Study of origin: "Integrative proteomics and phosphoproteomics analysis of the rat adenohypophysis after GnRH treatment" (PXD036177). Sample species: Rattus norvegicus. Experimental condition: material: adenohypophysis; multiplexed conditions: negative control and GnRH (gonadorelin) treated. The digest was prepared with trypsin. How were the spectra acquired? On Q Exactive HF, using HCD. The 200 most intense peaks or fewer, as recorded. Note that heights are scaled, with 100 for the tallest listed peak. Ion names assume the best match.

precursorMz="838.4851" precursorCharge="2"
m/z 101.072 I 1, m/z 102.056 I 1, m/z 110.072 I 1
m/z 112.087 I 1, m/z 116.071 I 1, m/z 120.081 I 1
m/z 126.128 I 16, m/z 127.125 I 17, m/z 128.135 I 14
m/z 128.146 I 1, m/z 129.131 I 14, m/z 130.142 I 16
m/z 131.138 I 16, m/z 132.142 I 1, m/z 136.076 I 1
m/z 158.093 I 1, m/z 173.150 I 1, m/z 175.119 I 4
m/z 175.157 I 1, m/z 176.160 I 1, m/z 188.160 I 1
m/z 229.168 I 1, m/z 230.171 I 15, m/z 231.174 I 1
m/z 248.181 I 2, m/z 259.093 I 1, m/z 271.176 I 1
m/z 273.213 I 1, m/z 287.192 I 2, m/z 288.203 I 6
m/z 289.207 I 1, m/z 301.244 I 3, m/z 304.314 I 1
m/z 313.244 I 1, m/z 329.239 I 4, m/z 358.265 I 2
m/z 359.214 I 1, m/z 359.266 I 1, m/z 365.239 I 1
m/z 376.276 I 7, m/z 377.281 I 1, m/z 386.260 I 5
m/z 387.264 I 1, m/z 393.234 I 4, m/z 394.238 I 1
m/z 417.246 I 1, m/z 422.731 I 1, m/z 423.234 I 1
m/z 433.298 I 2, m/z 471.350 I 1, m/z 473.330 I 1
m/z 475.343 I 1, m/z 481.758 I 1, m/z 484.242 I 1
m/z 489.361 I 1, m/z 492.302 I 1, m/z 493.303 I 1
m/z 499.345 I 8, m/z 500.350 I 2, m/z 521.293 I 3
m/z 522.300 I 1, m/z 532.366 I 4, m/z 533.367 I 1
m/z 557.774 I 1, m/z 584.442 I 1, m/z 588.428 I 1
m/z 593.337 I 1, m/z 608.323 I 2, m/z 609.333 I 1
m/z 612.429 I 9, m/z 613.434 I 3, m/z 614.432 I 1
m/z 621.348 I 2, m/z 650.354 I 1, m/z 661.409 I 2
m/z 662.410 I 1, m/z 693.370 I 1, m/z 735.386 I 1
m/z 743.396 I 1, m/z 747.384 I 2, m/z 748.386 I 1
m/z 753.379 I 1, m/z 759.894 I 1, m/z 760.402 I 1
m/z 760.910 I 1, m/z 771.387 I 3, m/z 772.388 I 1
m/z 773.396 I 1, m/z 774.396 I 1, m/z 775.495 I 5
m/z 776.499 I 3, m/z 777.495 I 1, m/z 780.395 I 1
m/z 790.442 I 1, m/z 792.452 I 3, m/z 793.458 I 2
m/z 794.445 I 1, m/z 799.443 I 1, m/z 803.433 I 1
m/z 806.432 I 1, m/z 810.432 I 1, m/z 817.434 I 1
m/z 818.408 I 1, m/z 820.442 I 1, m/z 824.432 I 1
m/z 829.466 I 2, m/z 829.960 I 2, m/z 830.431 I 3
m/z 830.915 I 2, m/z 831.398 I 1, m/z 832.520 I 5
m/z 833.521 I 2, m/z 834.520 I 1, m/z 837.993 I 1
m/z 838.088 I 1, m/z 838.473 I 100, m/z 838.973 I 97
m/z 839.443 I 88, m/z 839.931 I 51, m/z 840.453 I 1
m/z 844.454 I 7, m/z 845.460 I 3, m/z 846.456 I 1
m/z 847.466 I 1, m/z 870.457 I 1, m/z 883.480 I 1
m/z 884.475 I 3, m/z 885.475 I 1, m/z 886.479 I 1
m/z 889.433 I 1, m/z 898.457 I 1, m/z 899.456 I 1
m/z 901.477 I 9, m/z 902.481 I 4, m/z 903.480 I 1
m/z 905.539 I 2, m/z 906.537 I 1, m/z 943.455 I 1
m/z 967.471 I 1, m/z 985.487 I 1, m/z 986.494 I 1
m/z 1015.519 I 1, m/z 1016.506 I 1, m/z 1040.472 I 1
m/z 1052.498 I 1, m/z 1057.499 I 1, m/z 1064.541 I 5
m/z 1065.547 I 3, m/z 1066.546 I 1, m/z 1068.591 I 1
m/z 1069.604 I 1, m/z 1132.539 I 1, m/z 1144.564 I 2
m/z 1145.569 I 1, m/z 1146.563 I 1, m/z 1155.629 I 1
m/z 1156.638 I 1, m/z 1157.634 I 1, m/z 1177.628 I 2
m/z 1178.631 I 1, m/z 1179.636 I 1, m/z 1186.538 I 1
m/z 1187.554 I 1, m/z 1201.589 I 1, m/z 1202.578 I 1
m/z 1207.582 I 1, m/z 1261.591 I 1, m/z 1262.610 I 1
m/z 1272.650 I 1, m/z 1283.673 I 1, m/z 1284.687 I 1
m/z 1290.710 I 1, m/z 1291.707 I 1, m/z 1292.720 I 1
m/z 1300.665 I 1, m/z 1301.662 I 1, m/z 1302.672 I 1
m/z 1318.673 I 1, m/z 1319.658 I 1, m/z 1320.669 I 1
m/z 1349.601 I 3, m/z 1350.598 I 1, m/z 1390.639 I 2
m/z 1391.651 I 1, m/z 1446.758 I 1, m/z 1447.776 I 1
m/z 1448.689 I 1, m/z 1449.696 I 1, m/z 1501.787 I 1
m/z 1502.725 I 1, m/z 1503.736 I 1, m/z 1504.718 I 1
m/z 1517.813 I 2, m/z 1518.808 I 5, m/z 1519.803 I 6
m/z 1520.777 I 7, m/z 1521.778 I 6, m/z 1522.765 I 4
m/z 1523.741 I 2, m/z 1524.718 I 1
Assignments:
m/z 127.125: reporter
m/z 131.138: reporter
m/z 126.128: reporter
m/z 130.142: reporter
m/z 230.171: intact tag
m/z 128.135: reporter
m/z 129.131: reporter
m/z 612.429: b(4)
m/z 901.477: y(7)
m/z 499.345: b(3)
m/z 844.454: y(6)
m/z 376.276: y(1)
m/z 775.495: b(5)
m/z 1064.541: y(8)
m/z 386.260: b(2)
m/z 832.520: b(6)
m/z 902.481: y(7) iso1
m/z 1065.547: y(8) iso1
m/z 845.460: y(6) iso1
m/z 613.434: b(4) iso1
m/z 776.499: b(5) iso1
m/z 833.521: b(6) iso1
m/z 358.265: a(2)
m/z 1177.628: y(9)
m/z 433.298: y(2)
m/z 500.350: b(3) iso1
m/z 287.192: b(1)
m/z 422.731: y(6)^2
m/z 1178.631: y(9) iso1
m/z 903.480: y(7) iso2
m/z 377.281: y(1) iso1
m/z 136.076: imm(Y)
m/z 1290.710: y(10)
m/z 231.174: intact tag iso1
m/z 1291.707: y(10) iso1
m/z 423.234: y(6)^2 iso1
m/z 471.350: a(3)
m/z 1066.546: y(8) iso2
m/z 846.456: y(6) iso2
m/z 387.264: b(2) iso1
m/z 834.520: b(6) iso2
m/z 132.142: reporter iso1
m/z 650.354: y(4)
m/z 1292.720: y(10) iso2
m/z 847.466: y(6) iso3
m/z 1179.636: y(9) iso2
m/z 614.432: b(4) iso2
m/z 359.266: a(2) iso1
Likeliest peptide: [+229.1629]-GVLLYGPPGC[+57.0215]GK[+229.1629], 99%
Modifications: a TMT 6/10/11-plex tag on the N-terminus, carbamidomethylation on C10 and a TMT 6/10/11-plex tag on K12; Mass error: +1.4 ppm; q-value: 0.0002; Protein's organism: Rattus norvegicus
Looks chimeric with: [+229.1629]-VYENYSFEELR (2+, m/z 839.42): y(1) 175.119, y(2) 288.203, y(3) 417.246, b(2) 492.302, b(3) 621.348, b(4) 735.386, y(6) 780.395, b(5) 898.457, y(7) 943.455, b(6) 985.487, y(8) 1057.499, y(9) 1186.538, b(8) 1261.591, y(10) 1349.601, b(9) 1390.639